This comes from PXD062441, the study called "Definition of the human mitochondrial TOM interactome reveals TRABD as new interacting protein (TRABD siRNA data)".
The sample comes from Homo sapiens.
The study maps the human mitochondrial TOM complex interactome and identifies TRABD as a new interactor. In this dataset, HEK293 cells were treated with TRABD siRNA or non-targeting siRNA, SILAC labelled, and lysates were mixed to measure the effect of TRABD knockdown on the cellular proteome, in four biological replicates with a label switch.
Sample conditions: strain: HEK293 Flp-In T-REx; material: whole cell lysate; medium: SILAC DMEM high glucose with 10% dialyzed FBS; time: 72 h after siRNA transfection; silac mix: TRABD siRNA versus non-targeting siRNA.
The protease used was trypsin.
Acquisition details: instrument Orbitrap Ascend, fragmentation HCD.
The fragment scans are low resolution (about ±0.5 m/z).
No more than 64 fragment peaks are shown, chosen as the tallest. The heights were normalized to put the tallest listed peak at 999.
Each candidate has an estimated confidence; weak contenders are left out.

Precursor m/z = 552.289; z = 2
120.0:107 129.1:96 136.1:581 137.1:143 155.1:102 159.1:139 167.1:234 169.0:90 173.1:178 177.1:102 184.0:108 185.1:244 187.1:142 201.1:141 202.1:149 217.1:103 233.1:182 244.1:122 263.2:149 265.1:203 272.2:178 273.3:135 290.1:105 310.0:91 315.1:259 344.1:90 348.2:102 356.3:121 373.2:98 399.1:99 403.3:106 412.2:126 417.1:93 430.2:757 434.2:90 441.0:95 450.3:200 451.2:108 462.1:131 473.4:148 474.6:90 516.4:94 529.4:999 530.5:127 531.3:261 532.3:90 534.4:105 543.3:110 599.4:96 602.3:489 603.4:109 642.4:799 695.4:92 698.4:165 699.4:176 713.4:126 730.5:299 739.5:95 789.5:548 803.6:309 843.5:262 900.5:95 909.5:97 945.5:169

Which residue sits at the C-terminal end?
R = arginine.

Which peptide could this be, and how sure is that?
ADQFLVGTSR(+10.01) (prob. 99%)

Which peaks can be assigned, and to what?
[(120.0, "Imm-F"), (159.1, "a2"), (167.1, "y1-H2O"), (169.0, "b2-H2O"), (185.1, "y1"), (187.1, "b2"), (272.2, "y2"), (315.1, "b3"), (373.2, "y3"), (412.2, "y4-H2O"), (430.2, "y4"), (434.2, "a4"), (462.1, "b4"), (529.4, "y5"), (530.5, "y5 iso1"), (543.3, "p-H2O^2"), (642.4, "y6"), (713.4, "b7-H2O"), (789.5, "y7"), (900.5, "y8-NH3")]

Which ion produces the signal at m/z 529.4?
Identity of m/z 529.4: y5 - the last 5 residues (VGTSR), charge 1+.

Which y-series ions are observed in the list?
y1, y2, y3, y4, y5, y6 and y7.